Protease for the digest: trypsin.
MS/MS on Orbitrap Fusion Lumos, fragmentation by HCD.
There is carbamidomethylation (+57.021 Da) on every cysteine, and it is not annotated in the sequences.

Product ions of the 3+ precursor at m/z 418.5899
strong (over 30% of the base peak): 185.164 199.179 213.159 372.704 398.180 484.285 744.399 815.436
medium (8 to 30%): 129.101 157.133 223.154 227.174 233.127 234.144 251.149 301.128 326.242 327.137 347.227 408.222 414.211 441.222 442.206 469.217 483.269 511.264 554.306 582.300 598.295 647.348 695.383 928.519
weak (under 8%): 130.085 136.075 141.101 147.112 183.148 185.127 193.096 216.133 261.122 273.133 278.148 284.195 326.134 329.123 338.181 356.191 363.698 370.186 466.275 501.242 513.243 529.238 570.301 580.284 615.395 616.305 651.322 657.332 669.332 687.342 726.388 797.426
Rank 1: IIVLAPYHISK
Match confidence: very strong
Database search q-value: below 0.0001 | Measured neutral mass: 1252.748 Da
Marked peaks: int(IV-CO) at 185.164, a2 at 199.179, y6 at 744.399, int(IV) at 213.159, y6 2+ at 372.704, int(PYH) at 398.180, y7 at 815.436, y4 at 484.285, b2 at 227.174, y5 at 647.348, int(PYHI) at 511.264, int(HI) at 251.149, int(APYH) at 469.217, int(HI-CO) at 223.154, y8 at 928.519, int(YH) at 301.128, y3 at 347.227, int(LA-CO) at 157.133, y2 at 234.144, y7 2+ at 408.222, int(PYHIS) at 598.295, int(PY-CO) at 233.127, y1-H2O at 129.101, int(YHI) at 414.211, b3 at 326.242, int(LA) at 185.127, y1 at 147.112, y6-H2O at 726.388, y6-H2O 2+ at 363.698, y7-H2O at 797.426, imm. Y at 136.075, y4-H2O at 466.275, int(VLA) at 284.195, y1-NH3 at 130.085, int(PY) at 261.122, int(HIS) at 338.181, y2-H2O at 216.133, int(YHIS) at 501.242, int(YH-CO) at 273.133